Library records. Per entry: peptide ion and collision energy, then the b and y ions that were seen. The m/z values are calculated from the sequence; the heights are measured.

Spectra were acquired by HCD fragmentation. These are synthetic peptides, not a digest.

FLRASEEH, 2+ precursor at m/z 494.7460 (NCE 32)
mz:156.08 int:100 y1
mz:261.16 int:3 b2
mz:285.12 int:10 y2
mz:417.26 int:6 b3
mz:421.21 int:1 y7^2
mz:488.30 int:2 b4
mz:501.19 int:2 y4
mz:572.23 int:4 y5
mz:704.37 int:38 b6
mz:728.33 int:3 y6
mz:833.42 int:63 b7
mz:841.42 int:2 y7

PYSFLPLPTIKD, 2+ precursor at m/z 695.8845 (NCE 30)
mz:261.12 int:46 b2
mz:262.14 int:27 y2
mz:348.16 int:37 b3
mz:375.22 int:6 y3
mz:392.23 int:2 y7^2
mz:495.22 int:28 b4
mz:573.32 int:70 y5
mz:608.31 int:26 b5
mz:686.41 int:5 y6
mz:705.36 int:6 b6
mz:783.46 int:100 y7
mz:818.44 int:10 b7
mz:896.55 int:25 y8
mz:1016.55 int:4 b9
mz:1043.61 int:12 y9
mz:1130.65 int:61 y10
mz:1293.71 int:17 y11

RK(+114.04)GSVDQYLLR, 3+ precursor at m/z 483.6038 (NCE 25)
mz:175.12 int:14 y1
mz:272.15 int:2 b4^2
mz:282.68 int:8 y4^2
mz:288.20 int:29 y2
mz:321.69 int:12 b5^2
mz:346.71 int:6 y5^2
mz:379.20 int:40 b6^2
mz:399.25 int:4 b2
mz:401.29 int:70 y3
mz:404.22 int:10 y6^2
mz:443.23 int:33 b7^2
mz:453.76 int:2 y7^2
mz:456.27 int:4 b3
mz:524.76 int:21 b8^2
mz:543.30 int:17 b4
mz:564.35 int:100 y4
mz:581.30 int:6 b9^2
mz:642.37 int:41 b5
mz:692.41 int:38 y5
mz:757.40 int:24 b6
mz:807.44 int:37 y6
mz:885.45 int:13 b7
mz:906.50 int:1 y7
mz:1048.52 int:2 b8

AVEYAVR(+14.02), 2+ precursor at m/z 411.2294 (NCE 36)
mz:171.11 int:52 b2
mz:189.13 int:74 y1
mz:288.20 int:16 y2
mz:300.16 int:3 b3
mz:359.24 int:45 y3
mz:463.22 int:3 b4
mz:522.30 int:62 y4
mz:633.32 int:18 b6
mz:651.35 int:100 y5
mz:750.41 int:3 y6

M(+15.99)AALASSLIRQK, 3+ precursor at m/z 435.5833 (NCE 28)
mz:147.11 int:12 y1
mz:219.08 int:34 b2
mz:272.68 int:6 y4^2
mz:290.12 int:19 b3
mz:329.22 int:12 y5^2
mz:372.74 int:16 y6^2
mz:403.20 int:3 b4
mz:416.26 int:81 y7^2
mz:431.27 int:28 y3
mz:451.77 int:100 y8^2
mz:474.24 int:6 b5
mz:508.32 int:69 y9^2
mz:543.84 int:94 y10^2
mz:544.36 int:88 y4
mz:579.35 int:47 y11^2
mz:657.44 int:19 y5
mz:744.47 int:22 y6
mz:831.50 int:28 y7
mz:902.54 int:22 y8

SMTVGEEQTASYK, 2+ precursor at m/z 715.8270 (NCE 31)
mz:147.11 int:5 y1
mz:219.08 int:27 b2
mz:310.18 int:4 y2
mz:320.13 int:27 b3
mz:397.21 int:12 y3
mz:419.20 int:1 b4
mz:468.25 int:8 y4
mz:476.22 int:1 b5
mz:556.27 int:3 y10^2
mz:569.29 int:9 y5
mz:606.79 int:3 y11^2
mz:697.35 int:10 y6
mz:826.39 int:17 y7
mz:955.44 int:13 y8
mz:1012.46 int:100 y9
mz:1111.53 int:25 y10
mz:1212.57 int:20 y11

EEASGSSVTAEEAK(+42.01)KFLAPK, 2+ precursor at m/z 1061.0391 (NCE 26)
mz:147.11 int:8 y1
mz:244.17 int:100 y2
mz:315.20 int:45 y3
mz:575.36 int:10 y5
mz:703.45 int:9 y6
mz:747.32 int:7 b8
mz:848.36 int:9 b9
mz:852.96 int:22 y16^2
mz:896.48 int:40 y17^2
mz:932.00 int:32 y18^2
mz:944.59 int:9 y8
mz:1073.64 int:24 y9
mz:1202.68 int:22 y10
mz:1273.72 int:37 y11
mz:1374.76 int:81 y12
mz:1473.83 int:22 y13
mz:1560.86 int:12 y14
mz:1877.91 int:23 b18